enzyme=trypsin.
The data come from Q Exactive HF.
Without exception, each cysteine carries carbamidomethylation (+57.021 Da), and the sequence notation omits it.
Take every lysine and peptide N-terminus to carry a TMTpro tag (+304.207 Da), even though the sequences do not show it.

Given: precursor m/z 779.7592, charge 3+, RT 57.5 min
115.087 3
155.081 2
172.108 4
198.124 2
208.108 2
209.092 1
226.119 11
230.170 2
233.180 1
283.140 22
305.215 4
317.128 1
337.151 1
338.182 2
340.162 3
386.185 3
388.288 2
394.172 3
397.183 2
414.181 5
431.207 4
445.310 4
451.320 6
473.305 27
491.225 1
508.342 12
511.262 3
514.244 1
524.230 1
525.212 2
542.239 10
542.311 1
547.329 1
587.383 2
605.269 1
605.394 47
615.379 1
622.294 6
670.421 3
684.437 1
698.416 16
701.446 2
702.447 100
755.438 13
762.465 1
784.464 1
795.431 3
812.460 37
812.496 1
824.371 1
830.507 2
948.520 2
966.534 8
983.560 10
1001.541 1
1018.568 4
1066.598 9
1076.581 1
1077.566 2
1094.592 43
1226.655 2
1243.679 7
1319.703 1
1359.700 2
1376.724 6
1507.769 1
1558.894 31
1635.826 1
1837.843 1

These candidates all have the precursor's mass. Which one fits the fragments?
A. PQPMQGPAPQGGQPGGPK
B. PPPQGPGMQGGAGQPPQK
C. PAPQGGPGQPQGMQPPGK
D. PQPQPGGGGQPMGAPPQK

Candidate C. b and y ions matched in the spectrum: 2 for A, 1 for B, 17 for C and 3 for D.

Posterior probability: 0.99
Peaks accounted for: {"155.081": "internal GP", "198.124": "internal PQ-CO", "226.119": "internal PQ", "283.140": "internal PQG", "305.215": "whole tag", "317.128": "internal QGM", "340.162": "internal PQGG", "414.181": "internal PQGM", "445.310": "a2", "451.320": "y1", "473.305": "b2", "508.342": "y2", "542.239": "internal PQGMQ", "587.383": "y3-H2O", "605.394": "y3", "670.421": "a4", "684.437": "y4-H2O", "698.416": "b4", "702.447": "y4", "755.438": "b5", "784.464": "a6", "795.431": "b6-NH3", "812.460": "b6", "830.507": "y5", "948.520": "b8-H2O", "966.534": "b8", "1001.541": "y7-NH3", "1018.568": "y7", "1066.598": "a9", "1076.581": "b9-H2O", "1077.566": "b9-NH3", "1094.592": "b9", "1226.655": "y9-NH3", "1243.679": "y9", "1319.703": "b11", "1359.700": "b12-NH3", "1376.724": "b12", "1507.769": "b13", "1635.826": "b14"}